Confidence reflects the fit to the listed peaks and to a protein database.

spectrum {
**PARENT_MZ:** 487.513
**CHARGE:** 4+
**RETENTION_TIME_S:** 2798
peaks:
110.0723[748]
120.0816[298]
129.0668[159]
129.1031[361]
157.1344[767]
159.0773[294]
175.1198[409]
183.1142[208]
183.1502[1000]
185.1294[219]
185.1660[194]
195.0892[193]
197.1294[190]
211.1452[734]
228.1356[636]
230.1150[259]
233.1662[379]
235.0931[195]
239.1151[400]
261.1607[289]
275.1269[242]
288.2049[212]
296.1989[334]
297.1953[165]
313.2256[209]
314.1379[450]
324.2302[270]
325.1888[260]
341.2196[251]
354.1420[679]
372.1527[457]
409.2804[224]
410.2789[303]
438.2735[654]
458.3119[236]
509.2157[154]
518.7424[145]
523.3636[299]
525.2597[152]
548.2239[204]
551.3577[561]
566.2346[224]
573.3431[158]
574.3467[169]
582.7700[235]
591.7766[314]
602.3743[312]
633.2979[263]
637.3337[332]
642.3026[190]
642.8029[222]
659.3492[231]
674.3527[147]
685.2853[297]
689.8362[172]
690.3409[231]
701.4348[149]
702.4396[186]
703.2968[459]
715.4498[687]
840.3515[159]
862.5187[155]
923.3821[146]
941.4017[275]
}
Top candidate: AGVLPLLTGAITHHGHHTD
Assignment confidence: firm
Modifications: none | Formula: C86H135N27O25 | Taxon: Homo sapiens
Labelled peaks:
* 235.0931 = y2
* 372.1527 = y3
* 509.2157 = y4
* 566.2346 = y5
* 703.2968 = y6
* 840.3515 = y7
* 941.4017 = y8
* 591.7766 = y11(2+)
* 642.3026 = y12(2+)
* 129.0668 = b2
* 228.1356 = b3
* 341.2196 = b4
* 438.2735 = b5
* 551.3577 = b6
* 354.1420 = y3-H2O
* 548.2239 = y5-H2O
* 685.2853 = y6-H2O
* 923.3821 = y8-H2O
* 518.7424 = y9-H2O(2+)
* 582.7700 = y11-H2O(2+)
* 633.2979 = y12-H2O(2+)
* 689.8362 = y13-H2O(2+)
* 313.2256 = a4
* 410.2789 = a5
* 523.3636 = a6
* 230.1150 = internal TGA
* 324.2302 = internal LPL
* 110.0723 = imm. H
* 642.8029 = y12(2+) iso1
* 690.3409 = y13-H2O(2+) iso1

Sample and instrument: organism=Homo sapiens. Ions fragmented via HCD.